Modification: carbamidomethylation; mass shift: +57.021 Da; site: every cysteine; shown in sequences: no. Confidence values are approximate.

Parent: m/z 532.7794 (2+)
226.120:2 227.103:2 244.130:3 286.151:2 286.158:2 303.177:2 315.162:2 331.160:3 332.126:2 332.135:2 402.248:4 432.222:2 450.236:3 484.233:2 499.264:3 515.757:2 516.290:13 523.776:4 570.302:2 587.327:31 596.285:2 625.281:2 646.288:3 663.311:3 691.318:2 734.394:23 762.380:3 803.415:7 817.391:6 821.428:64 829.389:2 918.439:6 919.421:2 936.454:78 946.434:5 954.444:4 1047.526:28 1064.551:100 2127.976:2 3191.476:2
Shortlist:
1) KDSFANVQR (0.99)
Modified residues: none
Molecular formula: C45H73N15O15
Mass error: +3.0 ppm
Intensity explained: 84%
Bond coverage: 7 of 8
Neutral mass: 1063.544 Da
Order taken from the database: Q8-R9
Annotated peaks: 226.12 -> b2-H2O+, 227.10 -> b2-NH3+, 244.13 -> b2+, 286.15 -> y2-NH3+, 303.18 -> y2+, 331.16 -> b3+, 402.25 -> y3+, 432.22 -> internal FANV, 499.26 -> y4-NH3+, 516.29 -> y4+, 523.78 -> precursor-H2O++, 570.30 -> y5-NH3+, 587.33 -> y5+, 646.29 -> b6-NH3+, 663.31 -> b6+, 734.39 -> y6+, 762.38 -> b7+, 803.42 -> y7-H2O+, 821.43 -> y7+, 918.44 -> y8-H2O+, 919.42 -> y8-NH3+, 936.45 -> y8+, 1064.55 -> precursor+

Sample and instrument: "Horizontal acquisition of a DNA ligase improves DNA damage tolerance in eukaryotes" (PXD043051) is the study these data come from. The origin of the sample is Adineta vaga. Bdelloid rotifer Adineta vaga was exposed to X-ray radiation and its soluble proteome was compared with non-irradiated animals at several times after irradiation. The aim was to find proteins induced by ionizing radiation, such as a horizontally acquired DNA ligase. Sample conditions: material: whole animal soluble protein extract. The digestion used trypsin. Spectra were acquired on timsTOF Pro.